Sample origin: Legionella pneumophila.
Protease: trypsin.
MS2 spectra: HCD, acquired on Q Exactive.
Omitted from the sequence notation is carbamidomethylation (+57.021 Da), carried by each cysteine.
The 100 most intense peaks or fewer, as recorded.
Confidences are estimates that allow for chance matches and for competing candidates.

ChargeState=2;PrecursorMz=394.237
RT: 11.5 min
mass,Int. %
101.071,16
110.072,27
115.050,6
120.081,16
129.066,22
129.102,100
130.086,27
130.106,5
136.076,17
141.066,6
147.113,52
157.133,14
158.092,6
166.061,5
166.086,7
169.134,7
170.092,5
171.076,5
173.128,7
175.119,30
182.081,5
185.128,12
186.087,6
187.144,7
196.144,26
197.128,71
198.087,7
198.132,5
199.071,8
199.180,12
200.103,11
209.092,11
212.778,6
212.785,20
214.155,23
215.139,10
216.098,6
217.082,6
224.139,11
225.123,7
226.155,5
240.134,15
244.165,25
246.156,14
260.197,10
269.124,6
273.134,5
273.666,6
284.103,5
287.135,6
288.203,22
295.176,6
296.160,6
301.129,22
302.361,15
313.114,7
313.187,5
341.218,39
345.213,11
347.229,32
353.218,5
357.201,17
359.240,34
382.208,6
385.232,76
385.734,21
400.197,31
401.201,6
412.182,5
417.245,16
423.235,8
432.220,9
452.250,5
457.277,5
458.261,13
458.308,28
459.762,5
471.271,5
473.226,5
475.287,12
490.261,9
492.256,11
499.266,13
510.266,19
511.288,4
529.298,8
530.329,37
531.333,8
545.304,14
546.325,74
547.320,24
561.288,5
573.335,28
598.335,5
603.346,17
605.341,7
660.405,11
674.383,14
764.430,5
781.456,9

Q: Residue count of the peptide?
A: Its length is 7 residues.

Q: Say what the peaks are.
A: 147.11: y1; 260.20: y2; 347.23: y3; 475.29: y4; 546.33: y5; 273.67: y5 2+; 313.19: b3; 129.10: y1-H2O; 130.09: y1-NH3; 457.28: y4-H2O; 458.26: y4-NH3; 529.30: y5-NH3; 224.14: b2-H2O; 225.12: b2-NH3; 295.18: b3-H2O; 296.16: b3-NH3; 423.24: b4-H2O; 510.27: b5-H2O; 101.07: a1; 214.16: a2; 385.23: prec-H2O 2+; 269.12: int. AQS-H2O; 287.14: int. AQS; 130.11: y1-H2O isotope; 385.73: prec-H2O 2+ isotope

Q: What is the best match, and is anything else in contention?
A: QIAQSLK
Match probability: 99%
Competing matches: n/a

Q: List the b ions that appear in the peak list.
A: b3.

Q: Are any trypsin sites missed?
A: None present.

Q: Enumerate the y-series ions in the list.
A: y1, y2, y3, y4 and y5.

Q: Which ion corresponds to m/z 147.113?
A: Identity of m/z 147.113: y1 - the last residue (K), charge 1+.